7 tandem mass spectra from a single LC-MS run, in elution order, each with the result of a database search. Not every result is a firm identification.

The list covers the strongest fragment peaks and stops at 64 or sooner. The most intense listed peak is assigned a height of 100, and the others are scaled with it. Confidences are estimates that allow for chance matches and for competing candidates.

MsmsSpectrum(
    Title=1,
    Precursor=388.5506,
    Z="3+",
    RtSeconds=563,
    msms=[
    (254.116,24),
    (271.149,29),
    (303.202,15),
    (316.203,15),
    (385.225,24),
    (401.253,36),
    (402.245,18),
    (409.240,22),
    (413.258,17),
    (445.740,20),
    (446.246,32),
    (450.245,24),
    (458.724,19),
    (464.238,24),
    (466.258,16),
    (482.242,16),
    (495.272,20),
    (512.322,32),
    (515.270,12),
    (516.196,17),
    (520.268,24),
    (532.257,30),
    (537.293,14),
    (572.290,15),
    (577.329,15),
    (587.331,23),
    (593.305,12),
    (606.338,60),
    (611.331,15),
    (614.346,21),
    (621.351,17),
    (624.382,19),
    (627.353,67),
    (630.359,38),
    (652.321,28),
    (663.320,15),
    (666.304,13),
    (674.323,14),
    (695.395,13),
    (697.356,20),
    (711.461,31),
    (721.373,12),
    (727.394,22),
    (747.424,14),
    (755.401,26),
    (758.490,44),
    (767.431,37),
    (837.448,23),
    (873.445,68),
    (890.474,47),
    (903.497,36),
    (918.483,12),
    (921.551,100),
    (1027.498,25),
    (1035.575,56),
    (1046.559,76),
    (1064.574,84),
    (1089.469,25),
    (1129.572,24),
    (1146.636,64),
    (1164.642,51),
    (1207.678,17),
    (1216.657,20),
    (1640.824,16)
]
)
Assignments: 409.240 (y3+ +YKV), 537.293 (y4+ +Q), 652.321 (y5+ +D), 271.149 (b2+ +NR), 512.322 (b4+ +IK), 627.353 (b5+ +D), 755.401 (b6+ +Q), 918.483 (b7+ +Y), 1046.559 (b8+ +K), 520.268 (y4-NH3+), 254.116 (b2-NH3+), 515.270 (b8-NH3++), 890.474 (a7+)
Likeliest peptide: NRIKDQYKV
Match probability: 95%
Chemical formula: C51H86N16O15; Cleavages seen: 6 of 8; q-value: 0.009; Source protein: Vigilin (HDLBP, Q00341); Residues the ladder does not order: N1-R2, I3-K4

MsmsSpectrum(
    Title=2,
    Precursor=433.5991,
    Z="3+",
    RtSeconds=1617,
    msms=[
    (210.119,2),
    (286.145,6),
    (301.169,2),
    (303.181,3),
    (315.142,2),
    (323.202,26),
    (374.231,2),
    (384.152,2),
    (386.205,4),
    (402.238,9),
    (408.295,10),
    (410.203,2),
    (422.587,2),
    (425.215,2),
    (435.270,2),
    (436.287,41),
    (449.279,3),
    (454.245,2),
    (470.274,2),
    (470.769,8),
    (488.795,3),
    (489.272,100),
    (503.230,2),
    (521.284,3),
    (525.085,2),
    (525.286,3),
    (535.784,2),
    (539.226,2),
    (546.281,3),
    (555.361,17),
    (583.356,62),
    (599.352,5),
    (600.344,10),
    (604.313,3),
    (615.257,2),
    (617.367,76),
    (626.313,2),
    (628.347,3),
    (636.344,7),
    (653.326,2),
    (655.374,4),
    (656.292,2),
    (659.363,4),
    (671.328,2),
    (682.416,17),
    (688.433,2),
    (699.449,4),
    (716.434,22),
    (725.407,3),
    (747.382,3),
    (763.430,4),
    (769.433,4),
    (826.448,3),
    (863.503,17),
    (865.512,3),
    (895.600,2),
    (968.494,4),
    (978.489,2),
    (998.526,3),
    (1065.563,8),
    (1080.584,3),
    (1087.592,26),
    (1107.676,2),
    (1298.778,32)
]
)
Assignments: -
Likeliest peptide: not identified

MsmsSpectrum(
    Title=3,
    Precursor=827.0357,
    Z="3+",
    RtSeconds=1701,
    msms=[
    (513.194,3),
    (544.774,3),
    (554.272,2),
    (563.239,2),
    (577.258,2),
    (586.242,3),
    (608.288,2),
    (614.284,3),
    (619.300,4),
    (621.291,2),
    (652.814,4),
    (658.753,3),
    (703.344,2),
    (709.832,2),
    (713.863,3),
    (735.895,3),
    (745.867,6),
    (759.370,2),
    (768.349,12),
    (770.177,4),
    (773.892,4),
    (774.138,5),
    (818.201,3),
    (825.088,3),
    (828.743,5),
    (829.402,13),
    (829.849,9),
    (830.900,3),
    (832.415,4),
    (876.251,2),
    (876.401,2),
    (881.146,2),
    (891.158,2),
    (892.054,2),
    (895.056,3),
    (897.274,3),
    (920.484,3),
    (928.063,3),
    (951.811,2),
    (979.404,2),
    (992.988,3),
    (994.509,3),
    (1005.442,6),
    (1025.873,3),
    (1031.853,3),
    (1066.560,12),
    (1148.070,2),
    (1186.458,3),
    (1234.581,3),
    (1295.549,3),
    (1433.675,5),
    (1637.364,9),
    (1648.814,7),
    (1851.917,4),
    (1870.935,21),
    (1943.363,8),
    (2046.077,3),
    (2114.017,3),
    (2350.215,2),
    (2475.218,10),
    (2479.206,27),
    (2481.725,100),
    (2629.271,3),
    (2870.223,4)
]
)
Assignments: -
Likeliest peptide: no confident match

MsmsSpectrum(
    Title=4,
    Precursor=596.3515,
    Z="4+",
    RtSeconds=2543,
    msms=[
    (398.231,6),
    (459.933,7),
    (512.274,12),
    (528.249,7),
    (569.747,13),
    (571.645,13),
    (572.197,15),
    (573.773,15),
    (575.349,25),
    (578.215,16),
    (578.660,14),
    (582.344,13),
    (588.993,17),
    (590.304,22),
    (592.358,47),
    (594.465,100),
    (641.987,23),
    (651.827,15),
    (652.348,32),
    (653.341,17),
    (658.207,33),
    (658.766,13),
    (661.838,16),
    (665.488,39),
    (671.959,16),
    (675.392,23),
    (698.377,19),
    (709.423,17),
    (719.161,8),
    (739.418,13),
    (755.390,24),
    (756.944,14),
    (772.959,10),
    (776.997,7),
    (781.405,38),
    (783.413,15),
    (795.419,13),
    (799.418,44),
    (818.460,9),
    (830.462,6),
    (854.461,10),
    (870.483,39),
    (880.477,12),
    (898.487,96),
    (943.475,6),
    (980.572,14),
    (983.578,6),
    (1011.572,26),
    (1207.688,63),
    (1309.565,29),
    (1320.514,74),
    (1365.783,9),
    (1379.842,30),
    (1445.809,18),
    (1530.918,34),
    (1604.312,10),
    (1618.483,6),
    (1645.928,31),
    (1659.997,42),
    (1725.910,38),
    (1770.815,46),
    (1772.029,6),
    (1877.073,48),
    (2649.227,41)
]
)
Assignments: -
Likeliest peptide: unidentified

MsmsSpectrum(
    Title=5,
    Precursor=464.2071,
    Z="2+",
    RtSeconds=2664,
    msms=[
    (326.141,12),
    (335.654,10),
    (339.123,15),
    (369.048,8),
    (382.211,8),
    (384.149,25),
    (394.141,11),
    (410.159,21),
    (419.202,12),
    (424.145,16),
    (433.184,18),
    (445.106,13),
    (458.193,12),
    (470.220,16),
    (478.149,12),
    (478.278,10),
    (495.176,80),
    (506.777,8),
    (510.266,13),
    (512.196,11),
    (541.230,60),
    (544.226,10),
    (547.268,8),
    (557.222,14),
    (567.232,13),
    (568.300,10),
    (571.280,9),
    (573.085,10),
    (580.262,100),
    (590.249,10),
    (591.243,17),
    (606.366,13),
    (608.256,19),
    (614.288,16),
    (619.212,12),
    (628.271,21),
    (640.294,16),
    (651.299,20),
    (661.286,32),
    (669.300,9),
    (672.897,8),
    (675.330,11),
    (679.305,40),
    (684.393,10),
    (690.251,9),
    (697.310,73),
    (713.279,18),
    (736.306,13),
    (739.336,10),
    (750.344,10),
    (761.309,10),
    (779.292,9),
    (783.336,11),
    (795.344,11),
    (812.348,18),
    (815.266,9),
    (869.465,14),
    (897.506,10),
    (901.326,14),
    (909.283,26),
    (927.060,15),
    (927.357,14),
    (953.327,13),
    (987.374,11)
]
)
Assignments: -
Likeliest peptide: unidentified

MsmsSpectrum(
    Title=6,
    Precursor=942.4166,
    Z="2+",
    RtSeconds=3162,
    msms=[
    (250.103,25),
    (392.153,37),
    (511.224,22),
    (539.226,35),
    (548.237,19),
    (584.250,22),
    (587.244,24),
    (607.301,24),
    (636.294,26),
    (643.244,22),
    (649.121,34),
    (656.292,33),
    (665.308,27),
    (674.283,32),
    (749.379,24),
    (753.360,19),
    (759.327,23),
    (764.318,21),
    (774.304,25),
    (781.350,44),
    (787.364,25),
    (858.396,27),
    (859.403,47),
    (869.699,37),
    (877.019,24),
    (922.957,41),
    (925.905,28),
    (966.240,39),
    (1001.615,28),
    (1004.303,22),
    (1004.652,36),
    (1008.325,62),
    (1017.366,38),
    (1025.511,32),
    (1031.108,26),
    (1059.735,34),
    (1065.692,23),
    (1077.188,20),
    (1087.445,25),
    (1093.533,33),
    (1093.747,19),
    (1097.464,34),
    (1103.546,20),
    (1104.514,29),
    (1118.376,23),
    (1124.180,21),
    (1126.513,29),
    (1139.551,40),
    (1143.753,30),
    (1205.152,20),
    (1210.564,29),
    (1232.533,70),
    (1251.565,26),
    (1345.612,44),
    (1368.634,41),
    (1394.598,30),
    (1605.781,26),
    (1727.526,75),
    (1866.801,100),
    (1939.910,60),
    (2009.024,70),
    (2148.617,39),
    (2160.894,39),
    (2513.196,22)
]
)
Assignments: 674.283 (y6+), 787.364 (y7+ +L), 858.396 (y8+ +A), 1232.533 (y11+ +ENM), 1345.612 (y12+ +L), 392.153 (b3+ +NYN), 539.226 (b4+ +F), 781.350 (b6+ +LE), 1097.464 (b9+ +NMA), 1210.564 (b10+ +L), 656.292 (y6-H2O+), 764.318 (b6-NH3+), 511.224 (a4+), 753.360 (a6+)
Likeliest peptide: NYNFLENMALENHGFA
Match probability: 90%
Chemical formula: C84H118N22O26S; Cleavages seen: 7 of 15; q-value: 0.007; Source protein: Inter-alpha-trypsin inhibitor heavy chain H3 (ITIH3, Q06033); Residues the ladder does not order: N1-N3, N7-M8, E11-A16

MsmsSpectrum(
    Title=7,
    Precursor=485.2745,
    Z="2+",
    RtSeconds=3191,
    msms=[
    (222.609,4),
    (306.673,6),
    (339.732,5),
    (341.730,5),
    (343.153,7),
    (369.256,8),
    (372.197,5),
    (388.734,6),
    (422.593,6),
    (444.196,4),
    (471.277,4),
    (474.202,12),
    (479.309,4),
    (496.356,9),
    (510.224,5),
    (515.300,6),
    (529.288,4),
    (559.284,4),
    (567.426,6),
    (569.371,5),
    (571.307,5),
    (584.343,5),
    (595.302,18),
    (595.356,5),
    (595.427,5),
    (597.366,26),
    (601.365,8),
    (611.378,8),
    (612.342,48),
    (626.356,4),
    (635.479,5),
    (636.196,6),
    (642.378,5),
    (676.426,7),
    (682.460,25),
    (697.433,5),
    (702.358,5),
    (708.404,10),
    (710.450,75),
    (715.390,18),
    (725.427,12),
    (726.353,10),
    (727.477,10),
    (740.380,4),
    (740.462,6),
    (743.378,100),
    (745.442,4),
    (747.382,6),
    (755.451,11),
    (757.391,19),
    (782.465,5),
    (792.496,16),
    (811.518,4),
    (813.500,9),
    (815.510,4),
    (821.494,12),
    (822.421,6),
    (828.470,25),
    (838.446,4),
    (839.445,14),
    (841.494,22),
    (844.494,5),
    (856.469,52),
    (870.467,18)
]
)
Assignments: -
Likeliest peptide: no confident match

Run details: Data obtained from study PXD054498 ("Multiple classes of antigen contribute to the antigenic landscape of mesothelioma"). In terms of species, the sample is from Homo sapiens. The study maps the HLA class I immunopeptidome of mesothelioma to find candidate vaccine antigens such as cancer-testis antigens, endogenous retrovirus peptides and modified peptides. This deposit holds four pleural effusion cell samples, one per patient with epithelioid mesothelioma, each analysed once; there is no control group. The sample: material: pleural effusion cells; clinical group: epithelioid malignant pleural mesothelioma; extract: HLA class I peptides (W6/32 immunoprecipitation). The samples were not digested with a protease. MS/MS acquired on Bruker Daltonics timsTOF series.